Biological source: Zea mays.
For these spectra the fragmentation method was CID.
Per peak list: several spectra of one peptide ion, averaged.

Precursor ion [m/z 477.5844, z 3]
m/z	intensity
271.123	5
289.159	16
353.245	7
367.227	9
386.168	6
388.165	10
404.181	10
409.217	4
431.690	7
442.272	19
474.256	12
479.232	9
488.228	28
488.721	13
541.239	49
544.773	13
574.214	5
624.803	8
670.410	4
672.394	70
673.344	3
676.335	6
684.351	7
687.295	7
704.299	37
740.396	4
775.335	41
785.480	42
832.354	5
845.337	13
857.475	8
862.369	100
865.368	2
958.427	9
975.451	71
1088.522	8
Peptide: ALSALLSAYHDNR (almost certain)
Modifications: none | Elemental formula: C62H99N19O20 | Intensity explained: 67% | Order not shown by the fragments: A1-A4, N12-R13
Identified fragments: y7 at 862.37, y8 at 975.45, y4 at 541.24, y6 at 775.34, y5 at 704.30, y8^2 at 488.23, y2 at 289.16, y9^2 at 544.77, y8^2+i at 488.72, y7-NH3 at 845.34, y3 at 404.18, y6^2 at 388.17, y8-H2O^2 at 479.23, y8-NH3 at 958.43, y9 at 1088.52, y7^2 at 431.69, y3-H2O at 386.17, y4^2 at 271.12